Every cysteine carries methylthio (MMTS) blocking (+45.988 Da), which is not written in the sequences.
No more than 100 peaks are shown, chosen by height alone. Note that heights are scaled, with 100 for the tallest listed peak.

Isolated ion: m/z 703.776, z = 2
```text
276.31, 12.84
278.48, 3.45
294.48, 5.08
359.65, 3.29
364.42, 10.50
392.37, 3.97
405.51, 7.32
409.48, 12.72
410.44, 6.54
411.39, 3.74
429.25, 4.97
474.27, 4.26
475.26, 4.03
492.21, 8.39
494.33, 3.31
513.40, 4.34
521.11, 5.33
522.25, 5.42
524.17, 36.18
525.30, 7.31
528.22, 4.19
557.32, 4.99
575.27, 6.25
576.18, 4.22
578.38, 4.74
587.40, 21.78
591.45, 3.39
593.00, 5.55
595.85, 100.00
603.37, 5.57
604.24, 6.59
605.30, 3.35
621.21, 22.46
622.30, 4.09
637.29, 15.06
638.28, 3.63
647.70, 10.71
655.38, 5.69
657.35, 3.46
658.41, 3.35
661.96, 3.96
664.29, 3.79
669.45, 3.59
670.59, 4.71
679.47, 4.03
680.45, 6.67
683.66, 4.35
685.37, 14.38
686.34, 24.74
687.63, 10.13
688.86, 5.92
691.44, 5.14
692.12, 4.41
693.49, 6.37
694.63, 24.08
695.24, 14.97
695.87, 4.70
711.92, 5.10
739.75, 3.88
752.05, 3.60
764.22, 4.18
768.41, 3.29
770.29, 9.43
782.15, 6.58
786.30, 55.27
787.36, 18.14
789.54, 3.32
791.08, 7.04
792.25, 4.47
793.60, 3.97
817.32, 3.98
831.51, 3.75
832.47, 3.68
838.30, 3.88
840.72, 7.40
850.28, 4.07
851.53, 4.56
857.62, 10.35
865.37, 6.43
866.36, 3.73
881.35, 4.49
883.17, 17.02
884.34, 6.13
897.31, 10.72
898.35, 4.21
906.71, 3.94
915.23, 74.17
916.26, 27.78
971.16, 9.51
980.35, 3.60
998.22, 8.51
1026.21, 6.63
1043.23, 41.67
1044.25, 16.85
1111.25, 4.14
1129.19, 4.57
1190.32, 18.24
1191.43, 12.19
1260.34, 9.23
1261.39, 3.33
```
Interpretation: TDFQECIDMMK
Estimated probability: 0.99
Theoretical neutral mass: 1405.5386 Da
Intensity explained: 58%
Bond coverage: 8 of 10
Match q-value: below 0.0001
Source protein: Ribosome-recycling factor, mitochondrial (BEMITA_LOCUS3565, A0A9P0A678)
Residues: 99-109
Organism: Bemisia tabaci
Neutral mass: 1405.537 Da
Assignments:
474.27: b4-H2O
492.21: b4
524.17: y4
525.30: y4 isotope
595.85: y9(2+)
604.24: b5-NH3
605.30: b5-NH3 isotope
621.21: b5
622.30: b5 isotope
637.29: y5
638.28: y5 isotope
694.63: precursor-H2O(2+)
770.29: b6
786.30: y6
787.36: y6 isotope
865.37: b7-H2O
883.17: b7
884.34: b7 isotope
897.31: y7-H2O
915.23: y7
916.26: y7 isotope
980.35: b8-H2O
998.22: b8
1043.23: y8
1044.25: y8 isotope
1111.25: b9-H2O
1190.32: y9
1191.43: y9 isotope
1260.34: b10
1261.39: b10 isotope

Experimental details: This one is from Bemisia tabaci. Sample conditions: material: whole adult insects; medium: cotton seedlings. Protein cleavage by trypsin. The spectra were recorded on LTQ Orbitrap Velos. Fragment masses are of low resolution, good to about 0.5 m/z.